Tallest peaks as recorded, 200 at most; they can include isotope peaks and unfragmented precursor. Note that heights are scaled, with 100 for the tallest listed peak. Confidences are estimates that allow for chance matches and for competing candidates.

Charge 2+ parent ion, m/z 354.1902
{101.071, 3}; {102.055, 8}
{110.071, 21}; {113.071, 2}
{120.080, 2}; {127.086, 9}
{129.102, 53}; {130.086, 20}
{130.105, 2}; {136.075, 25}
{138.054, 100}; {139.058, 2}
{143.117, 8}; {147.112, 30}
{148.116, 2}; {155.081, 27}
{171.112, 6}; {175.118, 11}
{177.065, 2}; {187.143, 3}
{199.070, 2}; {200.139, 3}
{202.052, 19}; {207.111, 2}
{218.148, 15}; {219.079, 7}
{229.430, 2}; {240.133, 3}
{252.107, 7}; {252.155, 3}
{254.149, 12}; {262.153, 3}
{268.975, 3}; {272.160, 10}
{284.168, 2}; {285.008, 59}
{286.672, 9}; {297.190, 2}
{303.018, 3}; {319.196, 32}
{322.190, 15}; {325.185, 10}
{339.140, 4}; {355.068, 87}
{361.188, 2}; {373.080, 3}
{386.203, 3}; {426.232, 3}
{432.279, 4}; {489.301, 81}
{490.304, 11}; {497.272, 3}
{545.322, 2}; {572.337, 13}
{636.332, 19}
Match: AM(+15.99)GITAK
Reliability: firm, 99%
Formula: C29H54N8O10S
Monoisotopic mass: 706.3684 Da
Bond coverage: 6 of 6
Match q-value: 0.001
Source protein: Uncharacterized protein (VC_1492, Q9KRZ1)
Protein positions: 947-953
Taxon: Vibrio cholerae
Precursor neutral mass: 706.366 Da
Ion assignments: 129.102 -> y(1)-H2O, 130.086 -> y(1)-NH3, 130.105 -> y(1)-H2O iso1, 147.112 -> y(1), 148.116 -> y(1) iso1, 155.081 -> b(2)-CH4SO, 200.139 -> y(2)-H2O, 218.148 -> y(2), 219.079 -> b(2), 254.149 -> int. GIT-H2O, 272.160 -> int. GIT, 319.196 -> y(3), 322.190 -> precursor-CH4SO 2+, 325.185 -> b(4)-CH4SO, 426.232 -> b(5)-CH4SO, 432.279 -> y(4), 489.301 -> y(5), 490.304 -> y(5) iso1, 497.272 -> b(6)-CH4SO, 572.337 -> y(6)-CH4SO, 636.332 -> y(6)

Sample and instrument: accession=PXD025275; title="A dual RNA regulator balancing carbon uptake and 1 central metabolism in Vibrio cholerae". Sample: Vibrio cholerae O1 biovar El Tor str. N16961. Sample details: material: cell lysate immunoprecipitate; genotype: wild type with SPA-tagged vcdP over-expression plasmid; treatment: anti-FLAG pull-down; medium: LB; time: mid-log phase. Digest: trypsin. Which instrument and fragmentation? Q Exactive Plus and HCD.